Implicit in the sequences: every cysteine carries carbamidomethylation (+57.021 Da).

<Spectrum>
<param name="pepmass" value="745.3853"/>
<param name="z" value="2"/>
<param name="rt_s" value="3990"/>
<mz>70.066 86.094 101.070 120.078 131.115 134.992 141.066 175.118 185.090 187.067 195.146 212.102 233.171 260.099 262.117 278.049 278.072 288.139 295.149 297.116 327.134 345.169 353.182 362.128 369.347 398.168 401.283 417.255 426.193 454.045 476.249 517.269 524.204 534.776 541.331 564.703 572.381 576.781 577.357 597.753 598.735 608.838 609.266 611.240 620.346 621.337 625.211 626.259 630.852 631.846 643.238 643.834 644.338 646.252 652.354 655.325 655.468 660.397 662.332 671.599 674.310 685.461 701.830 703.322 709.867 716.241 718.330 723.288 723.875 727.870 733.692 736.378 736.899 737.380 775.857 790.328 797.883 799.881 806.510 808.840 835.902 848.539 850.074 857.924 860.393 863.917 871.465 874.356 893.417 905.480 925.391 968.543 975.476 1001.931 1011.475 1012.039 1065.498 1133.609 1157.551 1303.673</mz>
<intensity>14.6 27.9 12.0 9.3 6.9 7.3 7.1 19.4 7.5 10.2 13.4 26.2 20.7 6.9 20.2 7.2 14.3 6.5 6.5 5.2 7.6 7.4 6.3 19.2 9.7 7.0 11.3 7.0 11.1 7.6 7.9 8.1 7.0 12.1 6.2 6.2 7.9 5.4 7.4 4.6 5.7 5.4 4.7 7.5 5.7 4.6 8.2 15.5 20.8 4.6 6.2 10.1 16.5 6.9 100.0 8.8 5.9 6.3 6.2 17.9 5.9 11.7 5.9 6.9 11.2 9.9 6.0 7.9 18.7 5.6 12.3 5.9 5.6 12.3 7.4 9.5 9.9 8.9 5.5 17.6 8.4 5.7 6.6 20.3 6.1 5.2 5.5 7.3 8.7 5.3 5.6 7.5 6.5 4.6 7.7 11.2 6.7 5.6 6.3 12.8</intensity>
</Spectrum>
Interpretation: ADPNDEYLK[Carbamyl]LLR
Assignment confidence: 0.90
Elemental formula: C65H104N18O22
Precursor error: -0.8 ppm
Bonds covered: 8 of 11
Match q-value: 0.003
From protein: Annexin (L484_022108, W9QYY2)
Protein positions: 222-233
Measured neutral mass: 1488.756 Da
Order not shown by the fragments: P3-N4, D5-E6
Peak identities: 652.35 -> y10^2, 86.09 -> L/I immonium, 175.12 -> y1, 70.07 -> P immonium, 685.46 -> y5, 401.28 -> y3, 709.87 -> y11^2, 643.83 -> y10-17^2, 625.21 -> b6-17, 572.38 -> y4, 398.17 -> b4, 736.38 -> parent-18^2, 848.54 -> y6

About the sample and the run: The material is from Morus alba. Experimental condition: material: suspension culture cells; extract: total protein, phenol extraction, tryptic digest. The digest was prepared with trypsin. Note that the data were acquired on 6550 iFunnel Q-TOF LC/MS with CID fragmentation.